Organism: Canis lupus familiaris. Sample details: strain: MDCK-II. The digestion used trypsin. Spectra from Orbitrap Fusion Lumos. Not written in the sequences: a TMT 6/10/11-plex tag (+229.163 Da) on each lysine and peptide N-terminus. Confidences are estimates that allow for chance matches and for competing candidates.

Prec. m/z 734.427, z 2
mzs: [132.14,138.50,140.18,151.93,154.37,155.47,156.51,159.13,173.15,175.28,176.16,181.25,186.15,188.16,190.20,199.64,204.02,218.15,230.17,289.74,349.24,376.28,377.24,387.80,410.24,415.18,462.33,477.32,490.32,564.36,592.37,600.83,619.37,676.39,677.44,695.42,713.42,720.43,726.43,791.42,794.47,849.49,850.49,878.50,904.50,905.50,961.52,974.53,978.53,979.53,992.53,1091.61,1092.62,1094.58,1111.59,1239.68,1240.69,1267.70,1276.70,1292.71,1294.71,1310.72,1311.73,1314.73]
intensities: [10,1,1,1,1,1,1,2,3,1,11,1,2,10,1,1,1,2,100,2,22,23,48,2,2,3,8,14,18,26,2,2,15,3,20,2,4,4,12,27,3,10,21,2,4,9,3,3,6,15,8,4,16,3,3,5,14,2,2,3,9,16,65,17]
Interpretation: FIEGDISTK (secure, 99%)
Modifications: only the fixed ones; Formula: C61[13C]8H112N12[15N]2O20; Theoretical neutral mass: 1466.8386 Da; Explained intensity: 54%; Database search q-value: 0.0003; Observed mass: 1466.839 Da; Residues whose order the peaks leave open: none
Matched peaks: 376.28 [y1 +K], 477.32 [y2 +T], 564.36 [y3 +S], 677.44 [y4 +I], 849.49 [y6 +GD], 978.53 [y7 +E], 1091.61 [y8 +I], 377.24 [b1 +F], 490.32 [b2 +I], 619.37 [b3 +E], 676.39 [b4 +G], 791.42 [b5 +D], 904.50 [b6 +I], 349.24 [a1], 462.33 [a2], 415.18 [int. IEGD], 230.17 [cleaved tag]